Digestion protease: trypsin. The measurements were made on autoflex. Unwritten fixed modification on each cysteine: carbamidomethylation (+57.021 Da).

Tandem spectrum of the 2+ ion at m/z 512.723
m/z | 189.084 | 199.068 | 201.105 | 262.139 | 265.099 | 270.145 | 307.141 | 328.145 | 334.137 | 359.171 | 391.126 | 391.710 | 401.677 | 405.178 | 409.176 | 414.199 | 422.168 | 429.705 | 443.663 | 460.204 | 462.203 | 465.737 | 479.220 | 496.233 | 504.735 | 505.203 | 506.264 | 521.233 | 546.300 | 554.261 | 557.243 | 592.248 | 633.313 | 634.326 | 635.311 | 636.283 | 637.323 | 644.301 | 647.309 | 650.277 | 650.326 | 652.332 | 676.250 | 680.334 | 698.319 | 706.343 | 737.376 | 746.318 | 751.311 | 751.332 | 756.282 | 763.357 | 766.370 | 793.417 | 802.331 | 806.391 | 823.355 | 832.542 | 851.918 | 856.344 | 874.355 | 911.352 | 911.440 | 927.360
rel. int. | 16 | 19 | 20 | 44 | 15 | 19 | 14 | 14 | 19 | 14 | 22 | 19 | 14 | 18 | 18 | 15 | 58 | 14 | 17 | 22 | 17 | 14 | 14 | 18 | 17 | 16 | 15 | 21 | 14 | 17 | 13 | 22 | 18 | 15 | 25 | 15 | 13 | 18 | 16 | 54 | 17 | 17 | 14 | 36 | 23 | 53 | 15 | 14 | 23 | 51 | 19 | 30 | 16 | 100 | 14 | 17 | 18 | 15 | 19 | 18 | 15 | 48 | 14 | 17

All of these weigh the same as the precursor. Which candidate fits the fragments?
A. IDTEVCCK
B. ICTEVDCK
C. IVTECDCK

Choose B, ICTEVDCK. Matched b and y ions per candidate: 2 for A, 5 for B and 3 for C.

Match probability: 99%
Peak labels:
| m/z | ion |
|---|---|
| 422.168 | y3 |
| 650.277 | y5 |
| 911.352 | y7 |
| 521.233 | y4 |
| 307.141 | y2 |